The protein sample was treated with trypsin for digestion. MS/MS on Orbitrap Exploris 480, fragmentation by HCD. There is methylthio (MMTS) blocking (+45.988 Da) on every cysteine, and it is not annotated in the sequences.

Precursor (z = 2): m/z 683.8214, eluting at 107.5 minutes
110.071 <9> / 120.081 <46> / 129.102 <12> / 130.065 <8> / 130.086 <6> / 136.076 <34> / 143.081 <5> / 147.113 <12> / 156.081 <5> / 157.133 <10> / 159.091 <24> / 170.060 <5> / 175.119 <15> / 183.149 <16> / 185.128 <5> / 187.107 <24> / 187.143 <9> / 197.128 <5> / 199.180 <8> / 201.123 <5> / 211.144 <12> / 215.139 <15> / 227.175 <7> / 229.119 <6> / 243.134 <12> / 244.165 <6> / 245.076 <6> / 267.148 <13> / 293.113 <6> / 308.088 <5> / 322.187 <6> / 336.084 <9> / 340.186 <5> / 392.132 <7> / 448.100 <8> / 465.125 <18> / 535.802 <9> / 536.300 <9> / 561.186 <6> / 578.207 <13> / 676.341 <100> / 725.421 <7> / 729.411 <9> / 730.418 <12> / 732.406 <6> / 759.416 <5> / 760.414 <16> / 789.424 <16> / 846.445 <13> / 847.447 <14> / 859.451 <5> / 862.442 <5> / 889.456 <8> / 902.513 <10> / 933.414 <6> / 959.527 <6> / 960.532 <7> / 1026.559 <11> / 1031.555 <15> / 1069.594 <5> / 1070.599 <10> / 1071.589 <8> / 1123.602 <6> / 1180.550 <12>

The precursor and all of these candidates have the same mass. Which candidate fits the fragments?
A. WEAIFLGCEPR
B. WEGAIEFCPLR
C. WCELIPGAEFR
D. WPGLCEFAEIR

WCELIPGAEFR (C). Compare the matched b and y ions: 3 for A, 2 for B, 10 for C and 2 for D.

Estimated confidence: secure
Annotated peaks: 120.081 is F immonium; 159.091 is W immonium; 175.119 is y1; 308.088 is a2; 322.187 is y2; 336.084 is b2; 392.132 is CEL internal; 465.125 is b3; 578.207 is b4; 676.341 is y6; 789.424 is y7; 902.513 is y8; 1031.555 is y9; 1180.550 is y10